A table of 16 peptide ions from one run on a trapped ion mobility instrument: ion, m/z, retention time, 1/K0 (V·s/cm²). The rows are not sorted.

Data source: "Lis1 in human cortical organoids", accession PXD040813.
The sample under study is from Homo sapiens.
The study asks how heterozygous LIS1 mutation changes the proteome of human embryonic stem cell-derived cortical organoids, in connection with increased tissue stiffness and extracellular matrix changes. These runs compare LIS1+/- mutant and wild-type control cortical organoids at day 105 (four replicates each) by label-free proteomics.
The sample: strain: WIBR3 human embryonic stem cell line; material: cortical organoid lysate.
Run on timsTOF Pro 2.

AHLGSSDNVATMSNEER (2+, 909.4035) RT 19.8 min; 1/K0 = 1.034
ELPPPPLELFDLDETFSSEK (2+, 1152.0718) RT 97.3 min; 1/K0 = 1.200
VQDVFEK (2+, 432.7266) RT 18.2 min; 1/K0 = 0.769
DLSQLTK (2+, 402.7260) RT 23.8 min; 1/K0 = 0.727
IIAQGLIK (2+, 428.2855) RT 46.4 min; 1/K0 = 0.753
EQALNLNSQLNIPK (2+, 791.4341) RT 52.5 min; 1/K0 = 1.006
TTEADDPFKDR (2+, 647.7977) RT 17.6 min; 1/K0 = 0.920
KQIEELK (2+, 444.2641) RT 6.2 min; 1/K0 = 0.781
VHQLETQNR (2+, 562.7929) RT 4.0 min; 1/K0 = 0.858
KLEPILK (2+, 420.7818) RT 18.5 min; 1/K0 = 0.773
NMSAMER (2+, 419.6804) RT 7.7 min; 1/K0 = 0.729
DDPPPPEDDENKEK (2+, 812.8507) RT 7.8 min; 1/K0 = 0.979
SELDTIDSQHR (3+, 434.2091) RT 17.8 min; 1/K0 = 0.721
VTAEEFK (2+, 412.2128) RT 13.6 min; 1/K0 = 0.737
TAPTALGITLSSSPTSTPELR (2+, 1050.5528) RT 60.9 min; 1/K0 = 1.150
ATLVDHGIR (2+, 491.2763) RT 14.3 min; 1/K0 = 0.833